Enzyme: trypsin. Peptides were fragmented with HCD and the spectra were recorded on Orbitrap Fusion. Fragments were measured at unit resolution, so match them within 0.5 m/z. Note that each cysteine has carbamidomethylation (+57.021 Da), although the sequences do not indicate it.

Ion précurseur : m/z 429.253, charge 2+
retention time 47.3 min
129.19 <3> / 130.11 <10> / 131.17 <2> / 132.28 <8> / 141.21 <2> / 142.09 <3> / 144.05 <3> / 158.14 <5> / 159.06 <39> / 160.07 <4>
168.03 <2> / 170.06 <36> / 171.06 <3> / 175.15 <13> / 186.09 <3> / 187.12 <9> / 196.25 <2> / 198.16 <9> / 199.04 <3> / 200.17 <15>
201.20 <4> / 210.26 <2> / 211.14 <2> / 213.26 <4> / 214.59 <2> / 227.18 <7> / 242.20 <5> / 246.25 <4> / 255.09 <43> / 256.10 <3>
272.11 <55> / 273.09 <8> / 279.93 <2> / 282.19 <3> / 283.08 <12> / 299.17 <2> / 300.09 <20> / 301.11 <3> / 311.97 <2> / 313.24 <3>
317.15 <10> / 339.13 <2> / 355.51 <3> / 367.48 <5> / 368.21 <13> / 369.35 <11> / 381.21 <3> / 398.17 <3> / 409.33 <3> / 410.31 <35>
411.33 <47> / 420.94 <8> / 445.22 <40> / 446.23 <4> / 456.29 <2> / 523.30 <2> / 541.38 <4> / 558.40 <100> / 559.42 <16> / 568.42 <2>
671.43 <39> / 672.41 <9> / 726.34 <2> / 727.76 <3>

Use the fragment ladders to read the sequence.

The precursor at m/z 429.253, charge 2+, has a neutral mass of 856.491 Da.

y ladder, read from the C-terminal end, beginning with water plus a proton (19.018):
y1 175.15: +156.13 = R
y2 246.25: +71.10 = A
y3 317.15: +70.90 = A
y4 445.22: +128.07 = K/Q
y5 558.40: +113.18 = L/I
y6 671.43: +113.03 = L/I
How far from the last y ion to MH+? 186.07 = W

The peptide that matches is WLIQAAR, with a calculated mass of 856.492 Da. These steps cannot tell L from I or K from Q.

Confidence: firm, 99%
Fragment ions:
- 175.15: y1 +R
- 246.25: y2 +A
- 317.15: y3 +A
- 445.22: y4 +Q
- 558.40: y5 +I
- 671.43: y6 +L
- 300.09: b2 +WL
- 158.14: y1-NH3
- 299.17: y3-H2O
- 282.19: b2-H2O
- 523.30: b4-H2O
- 272.11: a2
- 446.23: y4+i
- 559.42: y5+i
- 672.41: y6+i